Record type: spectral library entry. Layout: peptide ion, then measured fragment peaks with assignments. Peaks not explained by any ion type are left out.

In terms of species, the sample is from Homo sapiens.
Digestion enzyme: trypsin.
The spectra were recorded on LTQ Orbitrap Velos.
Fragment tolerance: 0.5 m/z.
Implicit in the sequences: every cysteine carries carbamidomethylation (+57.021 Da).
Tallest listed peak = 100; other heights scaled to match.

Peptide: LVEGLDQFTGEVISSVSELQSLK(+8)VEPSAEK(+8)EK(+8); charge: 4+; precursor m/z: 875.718
* peak_mz = 371.14 i = 3 ann = a4
* peak_mz = 512.30 i = 4 ann = b5
* peak_mz = 595.40 i = 3 ann = b11++
* peak_mz = 644.96 i = 9 ann = b12++
* peak_mz = 700.48 i = 3 ann = y19+++
* peak_mz = 701.50 i = 9 ann = b13++
* peak_mz = 755.27 i = 6 ann = b7
* peak_mz = 804.54 i = 13 ann = y7
* peak_mz = 833.41 i = 12 ann = y23+++
* peak_mz = 913.63 i = 35 ann = y16++
* peak_mz = 915.87 i = 20 ann = y25+++
* peak_mz = 962.83 i = 12 ann = y17++
* peak_mz = 996.92 i = 39 ann = y27+++
* peak_mz = 1049.91 i = 43 ann = y19++
* peak_mz = 1053.57 i = 47 ann = y29+++
* peak_mz = 1096.88 i = 100 ann = y30+++
* peak_mz = 1156.18 i = 12 ann = y21++
* peak_mz = 1189.58 i = 12 ann = b11
* peak_mz = 1190.56 i = 6 ann = b11 isotope
* peak_mz = 1288.52 i = 11 ann = b12
* peak_mz = 1289.52 i = 7 ann = b12 isotope
* peak_mz = 1299.78 i = 9 ann = y24++
* peak_mz = 1373.38 i = 5 ann = y25++
Probability correct: 99%

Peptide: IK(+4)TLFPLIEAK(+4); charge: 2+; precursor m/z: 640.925
* peak_mz = 222.10 i = 2 ann = y2
* peak_mz = 228.10 i = 1 ann = b2-H2O
* peak_mz = 246.15 i = 9 ann = b2
* peak_mz = 329.22 i = 3 ann = b3-H2O
* peak_mz = 347.18 i = 4 ann = b3
* peak_mz = 351.15 i = 2 ann = y3
* peak_mz = 442.26 i = 2 ann = b4-H2O
* peak_mz = 460.31 i = 5 ann = b4
* peak_mz = 584.47 i = 17 ann = y10++
* peak_mz = 607.41 i = 13 ann = b5
* peak_mz = 631.97 i = 100 ann = precursor-H2O++
* peak_mz = 674.37 i = 24 ann = y6
* peak_mz = 675.43 i = 7 ann = y6 isotope
* peak_mz = 821.47 i = 23 ann = y7
* peak_mz = 822.43 i = 7 ann = y7 isotope
* peak_mz = 930.64 i = 4 ann = b8
* peak_mz = 934.50 i = 19 ann = y8
* peak_mz = 935.55 i = 6 ann = y8 isotope
* peak_mz = 1017.53 i = 13 ann = y9-H2O
* peak_mz = 1035.54 i = 63 ann = y9
* peak_mz = 1036.53 i = 24 ann = y9 isotope
* peak_mz = 1059.56 i = 7 ann = b9
* peak_mz = 1060.53 i = 3 ann = b9 isotope
* peak_mz = 1130.63 i = 2 ann = b10
Probability correct: 99%

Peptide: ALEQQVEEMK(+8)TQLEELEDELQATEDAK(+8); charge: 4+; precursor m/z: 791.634
* peak_mz = 452.30 i = 5 ann = y4-H2O
* peak_mz = 470.17 i = 12 ann = y4
* peak_mz = 570.40 i = 8 ann = b5
* peak_mz = 571.28 i = 29 ann = y5
* peak_mz = 624.32 i = 13 ann = y6-H2O
* peak_mz = 642.29 i = 35 ann = y6
* peak_mz = 770.42 i = 100 ann = y7
* peak_mz = 1019.01 i = 42 ann = b17++
* peak_mz = 1031.68 i = 46 ann = y26+++
* peak_mz = 1053.37 i = 21 ann = y18++
* peak_mz = 1127.61 i = 10 ann = y10
* peak_mz = 1141.08 i = 82 ann = b19++
* peak_mz = 1188.66 i = 9 ann = b20-H2O++
* peak_mz = 1197.62 i = 26 ann = b20++
* peak_mz = 1261.74 i = 10 ann = b21++
* peak_mz = 1338.77 i = 7 ann = b23-H2O++
Probability correct: 99%

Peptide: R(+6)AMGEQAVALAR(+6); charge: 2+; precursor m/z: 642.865
* peak_mz = 217.03 i = 1 ann = b2-NH3
* peak_mz = 436.26 i = 3 ann = y4
* peak_mz = 551.24 i = 10 ann = b5
* peak_mz = 634.12 i = 100 ann = precursor-H2O++
* peak_mz = 634.81 i = 31 ann = precursor-NH3++
* peak_mz = 679.29 i = 3 ann = b6
* peak_mz = 733.31 i = 2 ann = b7-NH3
* peak_mz = 734.40 i = 10 ann = y7
* peak_mz = 735.39 i = 3 ann = y7 isotope
* peak_mz = 750.39 i = 7 ann = b7
* peak_mz = 751.37 i = 3 ann = b7 isotope
* peak_mz = 821.35 i = 3 ann = a8
* peak_mz = 832.37 i = 2 ann = b8-NH3
* peak_mz = 849.37 i = 11 ann = b8
* peak_mz = 850.37 i = 3 ann = b8 isotope
* peak_mz = 863.39 i = 2 ann = y8
* peak_mz = 920.39 i = 17 ann = b9 or y9
* peak_mz = 1051.48 i = 6 ann = y10
* peak_mz = 1052.47 i = 3 ann = y10 isotope
* peak_mz = 1076.57 i = 4 ann = a11
* peak_mz = 1104.47 i = 13 ann = b11
* peak_mz = 1122.49 i = 11 ann = y11
* peak_mz = 1123.50 i = 5 ann = y11 isotope
Probability correct: 99%